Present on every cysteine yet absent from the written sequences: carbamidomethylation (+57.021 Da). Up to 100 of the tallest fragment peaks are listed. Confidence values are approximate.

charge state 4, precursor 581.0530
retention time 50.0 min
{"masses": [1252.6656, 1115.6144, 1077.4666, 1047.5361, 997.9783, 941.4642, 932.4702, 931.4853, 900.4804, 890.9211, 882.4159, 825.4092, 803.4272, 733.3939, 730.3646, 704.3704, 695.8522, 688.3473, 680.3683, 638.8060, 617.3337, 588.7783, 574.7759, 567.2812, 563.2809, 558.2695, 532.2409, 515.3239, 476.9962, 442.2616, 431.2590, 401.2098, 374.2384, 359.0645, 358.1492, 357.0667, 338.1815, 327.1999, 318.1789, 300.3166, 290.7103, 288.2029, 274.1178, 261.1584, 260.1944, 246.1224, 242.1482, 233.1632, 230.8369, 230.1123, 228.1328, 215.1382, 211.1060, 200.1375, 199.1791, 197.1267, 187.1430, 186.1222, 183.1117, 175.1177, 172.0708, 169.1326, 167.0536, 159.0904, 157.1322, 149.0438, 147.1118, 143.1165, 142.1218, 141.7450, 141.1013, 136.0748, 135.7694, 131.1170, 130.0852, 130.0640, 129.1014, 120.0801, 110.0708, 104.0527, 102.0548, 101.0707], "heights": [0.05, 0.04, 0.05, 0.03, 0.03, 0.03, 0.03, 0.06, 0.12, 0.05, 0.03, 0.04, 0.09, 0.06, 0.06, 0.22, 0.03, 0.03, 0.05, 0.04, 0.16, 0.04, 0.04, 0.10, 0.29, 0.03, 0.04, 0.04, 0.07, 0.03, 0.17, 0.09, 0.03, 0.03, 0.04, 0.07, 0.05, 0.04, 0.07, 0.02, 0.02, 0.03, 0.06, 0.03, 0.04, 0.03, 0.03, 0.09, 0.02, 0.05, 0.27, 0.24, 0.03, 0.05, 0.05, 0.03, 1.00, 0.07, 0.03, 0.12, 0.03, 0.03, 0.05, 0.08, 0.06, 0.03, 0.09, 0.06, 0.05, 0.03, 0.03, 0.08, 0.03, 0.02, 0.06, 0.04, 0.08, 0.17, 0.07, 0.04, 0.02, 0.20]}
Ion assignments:
mz,ion
147.1118,y1+
260.1944,y2+
374.2384,y3+
431.2590,y4+
617.3337,y5+
704.3704,y6+
803.4272,y7+
931.4853,y8+
1115.6144,y10+
1252.6656,y11+
825.4092,y14++
890.9211,y15++
215.1382,b2+
442.2616,b4+
932.4702,b8+
695.8522,b12++
129.1014,y1-H2O+
130.0852,y1-NH3+
882.4159,y15-NH3++
197.1267,b2-H2O+
187.1430,a2+
172.0708,int GN
200.1375,int IN-CO
228.1328,int IN
242.1482,int LQ
246.1224,int SW-CO
274.1178,int SW
327.1999,int INV
358.1492,int WGN
101.0707,imm Q
102.0548,imm E
104.0527,imm M
110.0708,imm H
159.0904,imm W
First choice: TIINVMEMHHALQVSWGNLK
Match confidence: near certain
Not ruled out: n/a
Calculated mass: 2320.1820 Da
Cleavages seen: 15 of 19
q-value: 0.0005
Order not shown by the fragments: T1-I2, I3-N4, E7-M8, A11-L12

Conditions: The proteins were cleaved with trypsin. Acquisition instrument: Q Exactive HF-X.